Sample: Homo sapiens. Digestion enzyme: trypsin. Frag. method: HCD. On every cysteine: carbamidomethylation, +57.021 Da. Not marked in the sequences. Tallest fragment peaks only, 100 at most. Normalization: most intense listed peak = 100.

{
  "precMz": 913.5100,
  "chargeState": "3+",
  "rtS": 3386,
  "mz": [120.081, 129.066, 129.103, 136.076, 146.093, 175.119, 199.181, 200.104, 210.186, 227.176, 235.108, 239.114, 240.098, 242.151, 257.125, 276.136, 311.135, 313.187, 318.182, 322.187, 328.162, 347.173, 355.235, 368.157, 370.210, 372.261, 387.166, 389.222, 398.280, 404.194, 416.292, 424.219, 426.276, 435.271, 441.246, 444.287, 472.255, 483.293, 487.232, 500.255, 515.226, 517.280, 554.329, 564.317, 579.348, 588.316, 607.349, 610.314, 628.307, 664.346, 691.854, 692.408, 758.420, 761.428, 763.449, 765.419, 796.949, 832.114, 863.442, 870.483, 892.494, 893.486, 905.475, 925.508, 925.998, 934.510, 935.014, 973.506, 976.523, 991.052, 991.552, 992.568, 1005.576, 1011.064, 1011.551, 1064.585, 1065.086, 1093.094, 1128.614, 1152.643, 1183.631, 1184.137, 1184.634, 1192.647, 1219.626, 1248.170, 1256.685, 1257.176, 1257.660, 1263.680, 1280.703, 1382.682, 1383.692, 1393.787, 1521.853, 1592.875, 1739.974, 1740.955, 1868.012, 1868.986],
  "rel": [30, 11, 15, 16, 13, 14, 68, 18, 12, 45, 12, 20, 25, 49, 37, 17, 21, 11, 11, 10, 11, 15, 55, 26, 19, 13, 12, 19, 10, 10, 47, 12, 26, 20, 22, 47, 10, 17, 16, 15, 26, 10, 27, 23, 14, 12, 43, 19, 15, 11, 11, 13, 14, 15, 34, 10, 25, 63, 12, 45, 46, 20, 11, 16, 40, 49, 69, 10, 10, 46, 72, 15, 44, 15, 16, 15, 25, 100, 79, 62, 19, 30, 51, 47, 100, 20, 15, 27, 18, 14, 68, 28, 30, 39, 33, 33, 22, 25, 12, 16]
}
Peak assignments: 175.12 [y1+ +R] | 322.19 [y2+ +F] | 435.27 [y3+ +L] | 564.32 [y4+ +E] | 692.41 [y5+ +K] | 763.45 [y6+ +A] | 892.49 [y7+ +E] | 1005.58 [y8+ +L] | 1152.64 [y9+ +F] | 1280.70 [y10+ +Q] | 1393.79 [y11+ +L] | 1521.85 [y12+ +Q] | 761.43 [y12++] | 1592.88 [y13+ +A] | 796.95 [y13++] | 870.48 [y14++ +F] | 1868.01 [y15+ +Q] | 934.51 [y15++] | 991.05 [y16++ +I] | 1064.59 [y17++ +F] | 1093.09 [y18++ +G] | 1128.61 [y19++ +A] | 1192.65 [y20++ +Q] | 1256.69 [y21++ +Q] | 227.18 [b2+ +IL] | 355.24 [b3+ +Q] | 483.29 [b4+ +Q] | 554.33 [b5+ +A] | 758.42 [b7+ +GF] | 1263.68 [y10-NH3+] | 925.51 [y15-H2O++] | 926.00 [y15-NH3++] | 1183.63 [y20-H2O++] | 1184.14 [y20-NH3++] | 1248.17 [y21-NH3++] | 199.18 [a2+] | 129.07 [internal AG] | 200.10 [internal QA] | 242.15 [internal LQ] | 257.13 [internal QQ] | 276.14 [internal QF] | 313.19 [internal AQL] | 318.18 [internal GFI] | 328.16 [internal QQA] | 347.17 [internal QFA] | 370.21 [internal LQQ] | 389.22 [internal FIQ] | 404.19 [internal QAGF] | 441.25 [internal LQQA] | 517.28 [internal QLQF] | 120.08 [imm(F)] | 935.01 [y15++ isotope] | 991.55 [y16++ isotope] | 1065.09 [y17++ isotope] | 1184.63 [y20-NH3++ isotope] | 1257.18 [y21++ isotope]
Peptide candidates:
* ILQQAGFIQFAQLQFLEAKELFR | very strong, 99%
PTMs: none | Chemical formula: C130H200N32O33 | Mass error: +4.6 ppm | Bond coverage: 21 of 22 | From protein: Transforming growth factor-beta receptor-associated protein 1 (TGFBRAP1, Q8WUH2) | Position in protein: 352-374 | Observed mass: 2737.508 Da